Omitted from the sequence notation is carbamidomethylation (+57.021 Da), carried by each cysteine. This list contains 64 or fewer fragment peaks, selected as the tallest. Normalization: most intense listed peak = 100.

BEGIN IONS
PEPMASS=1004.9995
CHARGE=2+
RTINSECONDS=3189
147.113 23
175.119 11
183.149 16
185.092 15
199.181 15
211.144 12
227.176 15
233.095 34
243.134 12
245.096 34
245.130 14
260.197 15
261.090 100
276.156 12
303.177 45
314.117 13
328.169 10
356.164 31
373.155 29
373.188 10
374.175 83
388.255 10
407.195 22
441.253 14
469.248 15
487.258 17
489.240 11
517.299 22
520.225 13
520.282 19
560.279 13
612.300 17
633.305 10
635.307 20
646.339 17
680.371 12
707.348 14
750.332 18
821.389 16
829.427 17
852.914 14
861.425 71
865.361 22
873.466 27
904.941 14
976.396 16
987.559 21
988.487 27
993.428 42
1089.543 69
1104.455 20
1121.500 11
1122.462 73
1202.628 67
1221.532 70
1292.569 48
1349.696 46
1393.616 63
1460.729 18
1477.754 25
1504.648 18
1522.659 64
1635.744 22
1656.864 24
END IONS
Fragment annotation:
147.113 → y1 +K
260.197 → y2 +I
388.255 → y3 +Q
517.299 → y4 +E
646.339 → y5 +E
873.466 → y7 +NL
988.487 → y8 +D
1089.543 → y9 +T
1202.628 → y10 +L
1349.696 → y11 +F
1477.754 → y12 +Q
861.425 → y14^2 +PM[+15.9949]
904.941 → y15^2 +S
1460.729 → y12-17
829.427 → y14-64^2
852.914 → y14-17^2
373.155 → int(PM[+15.9949]Q)
520.225 → int(PM[+15.9949]QF)
633.305 → int(PM[+15.9949]QFL)
Best candidate: LSSPM[+15.9949]QFLTDNLEEQIK, near certain
Monoisotopic mass: 2007.9823 Da
Mass error: +1.1 ppm
Matched intensity: 31%
Bond coverage: 13 of 16
Protein match: 1-deoxy-D-xylulose-5-phosphate synthase (dxs, P73067)
Residues: 194-210
Measured neutral mass: 2007.984 Da
Likely also present: EMLIETAVEQDDDLMEK (2+), giving b2 261.090, y2 276.156, b3 374.175, y3 407.195, b4 487.258, y4 520.282, y5 635.307, y6 750.332, y7 865.361, y9 1122.462, y10 1221.532, y11 1292.569, y12 1393.616, y13 1522.659, y14 1635.744

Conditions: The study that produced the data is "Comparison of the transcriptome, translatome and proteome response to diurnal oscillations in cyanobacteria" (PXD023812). Sample: Synechocystis sp. PCC 6803 substr. GT-I. The sample: strain: PCC 6803 substrain GT-I; material: cells; medium: BG-11; setting: turbidostat photobioreactor, artificial day-night light regime, 7% CO2. Digest: trypsin. Acquisition: HCD on Q Exactive HF.